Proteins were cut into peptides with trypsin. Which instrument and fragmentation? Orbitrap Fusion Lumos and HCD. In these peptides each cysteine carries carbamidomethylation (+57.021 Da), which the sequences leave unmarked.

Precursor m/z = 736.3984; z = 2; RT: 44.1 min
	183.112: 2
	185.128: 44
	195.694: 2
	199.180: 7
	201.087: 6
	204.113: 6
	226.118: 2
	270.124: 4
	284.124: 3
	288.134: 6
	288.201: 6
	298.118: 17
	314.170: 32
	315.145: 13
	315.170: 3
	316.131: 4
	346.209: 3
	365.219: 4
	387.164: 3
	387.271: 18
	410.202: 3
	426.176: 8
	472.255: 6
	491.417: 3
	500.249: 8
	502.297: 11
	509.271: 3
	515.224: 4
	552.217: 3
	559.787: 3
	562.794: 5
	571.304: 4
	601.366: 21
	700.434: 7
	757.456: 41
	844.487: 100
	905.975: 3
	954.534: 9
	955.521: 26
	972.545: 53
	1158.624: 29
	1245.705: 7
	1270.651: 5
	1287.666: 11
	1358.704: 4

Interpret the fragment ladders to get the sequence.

From precursor m/z 736.3984 and charge 2+, the neutral mass comes to 1470.782 Da.

y series, C-terminal end first, starting from the mass of water plus a proton (19.018):
y2 288.201: +269.183 = perhaps L/I + R (order unknown)
y3 387.271: +99.070 = V
y4 502.297: +115.026 = D
y5 601.366: +99.069 = V
y6 700.434: +99.068 = V
y7 757.456: +57.022 = G
y8 844.487: +87.031 = S
y9 972.545: +128.058 = Q
y10 1158.624: +186.079 = W
y11 1287.666: +129.042 = E
y12 1358.704: +71.038 = A
Remainder from the last y ion to MH+: 113.09 = L/I

We read the b series from the N-terminus, starting from a proton (1.007):
b2 185.128: +184.121 = perhaps A + L/I (order unknown)
b3 314.170: +129.042 = E
b4 500.249: +186.079 = W

From these steps alone: LAEWQSGVVDV{269.183}. Each L may be isoleucine.

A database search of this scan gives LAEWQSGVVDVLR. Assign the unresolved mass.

LR weighs 269.185, for the gap of 269.183.
Its calculated mass is 1470.783 Da, and the precursor gives 1470.782.

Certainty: almost certain
Explained peaks:
288.201: y2
387.271: y3
502.297: y4
601.366: y5
700.434: y6
757.456: y7
844.487: y8
972.545: y9
1158.624: y10
1287.666: y11
1358.704: y12
185.128: b2
314.170: b3
500.249: b4
954.534: y9-H2O
955.521: y9-NH3
571.304: y10-NH3++
1270.651: y11-NH3
472.255: a4
201.087: internal AE
288.134: internal EW-CO
298.118: internal EW-H2O
315.145: internal WQ
316.131: internal EW
387.164: internal AEW
515.224: internal AEWQ